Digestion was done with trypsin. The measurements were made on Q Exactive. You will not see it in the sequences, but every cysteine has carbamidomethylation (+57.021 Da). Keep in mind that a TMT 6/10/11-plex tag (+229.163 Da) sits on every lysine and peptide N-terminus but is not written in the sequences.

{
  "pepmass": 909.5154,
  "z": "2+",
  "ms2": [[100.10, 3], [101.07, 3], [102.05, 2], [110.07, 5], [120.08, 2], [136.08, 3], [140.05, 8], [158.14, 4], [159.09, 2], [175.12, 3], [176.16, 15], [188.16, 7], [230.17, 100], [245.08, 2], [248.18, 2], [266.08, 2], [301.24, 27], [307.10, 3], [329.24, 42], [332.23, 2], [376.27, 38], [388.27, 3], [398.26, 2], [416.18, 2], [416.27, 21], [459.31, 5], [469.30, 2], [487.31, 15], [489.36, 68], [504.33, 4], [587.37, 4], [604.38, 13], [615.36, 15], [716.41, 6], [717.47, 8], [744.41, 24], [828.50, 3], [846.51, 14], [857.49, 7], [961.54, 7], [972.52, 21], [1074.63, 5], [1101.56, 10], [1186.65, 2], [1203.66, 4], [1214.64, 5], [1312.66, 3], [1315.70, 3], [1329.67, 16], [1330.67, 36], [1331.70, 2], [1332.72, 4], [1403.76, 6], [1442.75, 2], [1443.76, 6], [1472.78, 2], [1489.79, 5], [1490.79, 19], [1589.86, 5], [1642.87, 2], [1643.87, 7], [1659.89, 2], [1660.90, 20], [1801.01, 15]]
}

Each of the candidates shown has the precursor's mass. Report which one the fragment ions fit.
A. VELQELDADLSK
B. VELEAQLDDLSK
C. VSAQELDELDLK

VSAQELDELDLK, candidate C. The counts of b and y ions that match are 4 for A, 4 for B and 20 for C.

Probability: 99%
Assignments:
mz,ion
376.27,y(1)
489.36,y(2)
604.38,y(3)
717.47,y(4)
846.51,y(5)
961.54,y(6)
1074.63,y(7)
1203.66,y(8)
1489.79,y(11)
329.24,b(1)
416.27,b(2)
487.31,b(3)
615.36,b(4)
744.41,b(5)
857.49,b(6)
972.52,b(7)
1101.56,b(8)
1214.64,b(9)
1329.67,b(10)
1442.75,b(11)
828.50,y(5)-H2O
398.26,b(2)-H2O
469.30,b(3)-H2O
301.24,a(1)
388.27,a(2)
459.31,a(3)
587.37,a(4)
716.41,a(5)
1186.65,a(9)
245.08,internal-DE
416.18,internal-SAQE
101.07,imm Q
102.05,imm E
230.17,whole tag